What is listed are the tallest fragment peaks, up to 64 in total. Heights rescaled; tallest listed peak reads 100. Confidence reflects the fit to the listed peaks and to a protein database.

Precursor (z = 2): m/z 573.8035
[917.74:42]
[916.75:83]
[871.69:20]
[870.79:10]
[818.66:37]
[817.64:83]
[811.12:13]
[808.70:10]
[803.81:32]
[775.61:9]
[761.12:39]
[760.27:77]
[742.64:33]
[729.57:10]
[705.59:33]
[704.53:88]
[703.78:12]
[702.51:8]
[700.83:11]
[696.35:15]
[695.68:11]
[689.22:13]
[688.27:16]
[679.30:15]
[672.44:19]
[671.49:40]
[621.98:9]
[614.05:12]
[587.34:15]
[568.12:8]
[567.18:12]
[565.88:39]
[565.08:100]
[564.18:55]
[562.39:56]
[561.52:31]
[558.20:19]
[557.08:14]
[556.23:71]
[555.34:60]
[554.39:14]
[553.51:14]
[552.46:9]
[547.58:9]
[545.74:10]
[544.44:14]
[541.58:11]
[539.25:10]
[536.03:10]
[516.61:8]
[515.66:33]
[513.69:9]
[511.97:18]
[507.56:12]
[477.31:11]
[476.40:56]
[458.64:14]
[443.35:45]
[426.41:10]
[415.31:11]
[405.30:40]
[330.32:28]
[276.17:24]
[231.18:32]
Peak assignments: 231.18 b2, 276.17 y2, 330.32 b3, 405.30 y3, 415.31 a4, 443.35 b4, 476.40 y4, 477.31 y4 M+1, 554.39 b5-H2O, 565.08 prec-H2O^2, 671.49 b6, 672.44 b6 M+1, 704.53 y6, 705.59 y6 M+1, 742.64 b7, 817.64 y7, 818.66 y7 M+1, 871.69 b8, 916.75 y8, 917.74 y8 M+1
Top hit: TEVLEVAETR
Match confidence: 99%
Modifications: none
Formula: C48H83N13O19
Precursor error: -0.3 ppm
Share of listed intensity explained: 49%
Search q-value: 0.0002
From protein: Cupin type-1 domain-containing protein (SELMODRAFT_159799, D8SZZ4)
Observed mass: 1145.592 Da
Stretches of unproven order: T1-E2, E5-V6, T9-R10

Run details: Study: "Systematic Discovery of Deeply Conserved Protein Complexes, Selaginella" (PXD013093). Sample species: Selaginella moellendorffii. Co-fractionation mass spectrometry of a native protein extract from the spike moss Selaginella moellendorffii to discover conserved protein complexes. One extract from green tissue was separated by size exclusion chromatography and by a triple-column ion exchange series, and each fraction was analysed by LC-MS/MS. Sample conditions: run type: fraction series; material: green tissue; extract: native protein extract, size exclusion chromatography; fraction: SEC fraction 03. The digestion used trypsin. Data acquired on Orbitrap Fusion Lumos. Fragments were measured at unit resolution, so match them within 0.5 m/z.